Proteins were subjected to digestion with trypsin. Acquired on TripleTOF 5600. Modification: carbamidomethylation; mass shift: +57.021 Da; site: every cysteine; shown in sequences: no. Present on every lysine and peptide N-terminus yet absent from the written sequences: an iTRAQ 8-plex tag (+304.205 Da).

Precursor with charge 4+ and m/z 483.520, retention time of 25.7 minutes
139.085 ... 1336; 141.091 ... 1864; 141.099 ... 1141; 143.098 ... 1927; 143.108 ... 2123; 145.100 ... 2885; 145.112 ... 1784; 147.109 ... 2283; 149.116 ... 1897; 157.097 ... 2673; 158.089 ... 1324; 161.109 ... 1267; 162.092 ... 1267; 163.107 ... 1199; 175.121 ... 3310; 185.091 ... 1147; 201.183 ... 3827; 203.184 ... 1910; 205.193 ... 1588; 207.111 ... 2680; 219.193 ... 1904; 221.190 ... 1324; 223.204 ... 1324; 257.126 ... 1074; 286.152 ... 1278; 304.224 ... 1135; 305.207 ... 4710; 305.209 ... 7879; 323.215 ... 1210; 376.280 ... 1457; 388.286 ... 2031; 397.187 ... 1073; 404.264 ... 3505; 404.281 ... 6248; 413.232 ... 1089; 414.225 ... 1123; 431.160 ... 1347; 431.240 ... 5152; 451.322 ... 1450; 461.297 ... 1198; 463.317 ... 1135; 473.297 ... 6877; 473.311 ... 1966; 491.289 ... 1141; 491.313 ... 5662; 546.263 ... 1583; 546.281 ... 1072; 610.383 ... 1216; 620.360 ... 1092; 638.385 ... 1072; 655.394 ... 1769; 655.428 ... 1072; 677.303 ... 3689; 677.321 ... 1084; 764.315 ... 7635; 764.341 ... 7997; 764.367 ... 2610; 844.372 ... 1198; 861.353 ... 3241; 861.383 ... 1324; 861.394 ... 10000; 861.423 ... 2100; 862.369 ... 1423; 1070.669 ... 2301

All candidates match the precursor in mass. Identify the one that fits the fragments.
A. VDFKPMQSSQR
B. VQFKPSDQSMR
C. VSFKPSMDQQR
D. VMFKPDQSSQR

Answer: C

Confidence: 0.99
Identified fragments: y6 = 764.341; b2-18 = 473.297; b1 = 404.281; b2 = 491.313; y3 = 431.240; y5 = 677.303; y1 = 175.121; b4 = 1070.669; y4 = 546.263; a1 = 376.280; int. PSMD = 431.160; y7 = 861.383; y2-17 = 286.152; a3 = 610.383; y7-17 = 844.372; a2 = 463.317; b3-18 = 620.360; b3 = 638.385